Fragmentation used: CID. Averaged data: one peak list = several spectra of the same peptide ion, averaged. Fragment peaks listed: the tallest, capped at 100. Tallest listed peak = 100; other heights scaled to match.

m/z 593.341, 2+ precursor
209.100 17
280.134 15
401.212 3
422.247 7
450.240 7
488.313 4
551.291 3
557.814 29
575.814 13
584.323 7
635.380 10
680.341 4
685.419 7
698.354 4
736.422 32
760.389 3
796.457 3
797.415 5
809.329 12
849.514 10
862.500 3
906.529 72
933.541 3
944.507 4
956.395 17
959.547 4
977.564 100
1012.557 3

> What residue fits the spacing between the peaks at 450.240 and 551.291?
Taking the difference yields 101.051, in agreement with threonine (T), residue mass 101.048.

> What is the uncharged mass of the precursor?
The neutral mass is 1184.667 Da, from (m/z − 1.00728) × 2.

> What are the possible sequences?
{"AHAGLTFVTLR": 0.99}

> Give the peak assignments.
ion	m/z
y4	488.31
y5	635.38
y6	736.42
y7	849.51
y8	906.53
y9	977.56
y10^2	557.81
b2	209.10
b3	280.13
b5	450.24
b6	551.29
b7	698.35
b8	797.42
y9-H2O	959.55
b7-H2O	680.34
a5	422.25
parent-H2O^2	584.32

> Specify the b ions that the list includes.
b2, b3, b5, b6, b7 and b8.

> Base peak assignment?
The peak at m/z 977.564 is the ion y9, which here means the last 9 residues (AGLTFVTLR), charge 1+.